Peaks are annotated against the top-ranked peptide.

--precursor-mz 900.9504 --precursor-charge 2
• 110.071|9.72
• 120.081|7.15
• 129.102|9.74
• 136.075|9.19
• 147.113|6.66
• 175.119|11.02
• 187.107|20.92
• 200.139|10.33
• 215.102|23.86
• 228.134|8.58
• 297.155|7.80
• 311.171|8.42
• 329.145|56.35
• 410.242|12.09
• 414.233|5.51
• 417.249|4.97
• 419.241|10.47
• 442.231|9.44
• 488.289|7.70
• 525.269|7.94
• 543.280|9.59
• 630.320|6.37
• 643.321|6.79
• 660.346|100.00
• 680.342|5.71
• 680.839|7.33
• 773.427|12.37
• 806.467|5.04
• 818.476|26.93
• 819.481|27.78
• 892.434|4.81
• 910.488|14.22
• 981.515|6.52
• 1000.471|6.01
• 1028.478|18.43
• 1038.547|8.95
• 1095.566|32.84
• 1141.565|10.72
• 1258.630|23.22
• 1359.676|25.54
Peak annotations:
660.346 y6
329.145 b3
1095.566 y11
1359.676 y13
215.102 b2
1258.630 y12
187.107 a2
1028.478 b10
910.488 y8
773.427 y7
175.119 y1
1141.565 b11
419.241 y3
200.139 int(NI-CO)
110.071 H immonium
543.280 b5
442.231 b4
136.075 Y immonium
1038.547 y10
228.134 int(NI)
525.269 b5-H2O
680.839 y13 2+ M+1
120.081 F immonium
643.321 y6-NH3
680.342 y13 2+
414.233 a4
892.434 precursor-NH3 2+
ID: DVNITYGGAHIPGSPFR, confident
Modified residues: none
Elemental formula: C81H121N23O24
Theoretical neutral mass: 1799.8955 Da
Precursor error: -5.1 ppm
Source protein: Filamin-B (FLNB, O75369)
Measured neutral mass: 1799.886 Da

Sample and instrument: The analysed material came from Homo sapiens. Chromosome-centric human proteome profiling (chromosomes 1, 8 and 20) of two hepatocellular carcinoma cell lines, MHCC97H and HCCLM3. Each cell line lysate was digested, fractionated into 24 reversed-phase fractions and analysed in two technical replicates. Conditions of this sample: run type: fraction series; strain: MHCC97H; material: cells; health: hepatocellular carcinoma; method: Q Exactive, data-dependent LC-MS/MS. MS/MS fragmentation: HCD.